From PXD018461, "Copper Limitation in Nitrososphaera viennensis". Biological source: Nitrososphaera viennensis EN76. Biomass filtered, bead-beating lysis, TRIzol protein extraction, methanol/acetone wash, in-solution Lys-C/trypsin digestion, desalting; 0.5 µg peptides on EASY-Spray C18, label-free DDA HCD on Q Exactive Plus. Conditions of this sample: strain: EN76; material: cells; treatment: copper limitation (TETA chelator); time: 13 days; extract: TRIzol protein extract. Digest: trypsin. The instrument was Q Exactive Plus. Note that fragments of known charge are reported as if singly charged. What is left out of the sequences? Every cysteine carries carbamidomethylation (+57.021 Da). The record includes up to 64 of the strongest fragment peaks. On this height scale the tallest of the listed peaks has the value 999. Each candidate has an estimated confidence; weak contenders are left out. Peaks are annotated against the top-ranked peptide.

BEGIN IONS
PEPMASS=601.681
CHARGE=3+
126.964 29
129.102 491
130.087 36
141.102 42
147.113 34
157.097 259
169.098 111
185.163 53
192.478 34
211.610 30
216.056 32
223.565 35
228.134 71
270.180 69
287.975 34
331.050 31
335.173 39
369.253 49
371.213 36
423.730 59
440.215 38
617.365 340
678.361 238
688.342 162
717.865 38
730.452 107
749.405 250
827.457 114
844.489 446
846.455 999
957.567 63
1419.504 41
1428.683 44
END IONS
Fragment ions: [(147.113, "y1"), (678.361, "y6"), (749.405, "y7"), (846.455, "y8"), (423.730, "y8^2"), (617.365, "b5"), (730.452, "b6"), (844.489, "b7"), (957.567, "b8"), (129.102, "y1-18"), (130.087, "y1-17"), (827.457, "b7-17"), (141.102, "internal PA-28"), (169.098, "internal PA"), (228.134, "internal IN")]
Ranked matches:
#1 KLDFIINIPATSTLEK	90%
Mods: none
Molecular formula: C83H139N19O25
Intensity explained: 76%
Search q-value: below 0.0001
Taxon: Nitrososphaera viennensis
Measured neutral mass: 1802.021 Da
Order taken from the database: K1-I5, T11-E15